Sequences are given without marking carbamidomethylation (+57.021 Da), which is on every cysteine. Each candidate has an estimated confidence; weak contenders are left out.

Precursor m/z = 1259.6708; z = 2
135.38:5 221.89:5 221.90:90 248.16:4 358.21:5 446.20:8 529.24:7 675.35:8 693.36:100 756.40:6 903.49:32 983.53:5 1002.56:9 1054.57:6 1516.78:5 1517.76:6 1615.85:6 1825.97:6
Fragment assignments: y2 at 248.16 | y3-H2O at 358.21 | int. PGYQ at 446.20 | y6-H2O at 675.35 | y6 at 693.36 | b7 at 756.40 | y8 at 903.49 | b9 at 983.53 | y9 at 1002.56 | b10 at 1054.57 | b14 at 1516.78 | b15 at 1615.85 | b17 at 1825.97
Peptide: KWVGGEVVQALAYDVPIPGYQTK - fairly high
Formula: C118H180N28O33
Error: +0.1 ppm
Matched intensity: 64%
Protein match: Alpha-1,4 glucan phosphorylase (KK1_015613, A0A151SZD7)
Protein positions: 221-243
Measured neutral mass: 2517.327 Da
Residues whose order the peaks leave open: K1-V7, V8-Q9, L11-D14, P16-I17, P18-Q21, T22-K23

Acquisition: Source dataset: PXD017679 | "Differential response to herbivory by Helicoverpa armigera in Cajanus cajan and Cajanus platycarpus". The origin of the sample is Cajanus cajan. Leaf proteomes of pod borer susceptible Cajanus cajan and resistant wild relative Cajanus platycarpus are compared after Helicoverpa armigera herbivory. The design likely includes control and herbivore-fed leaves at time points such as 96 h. Digestion enzyme: trypsin. The spectra were recorded on Q Exactive HF.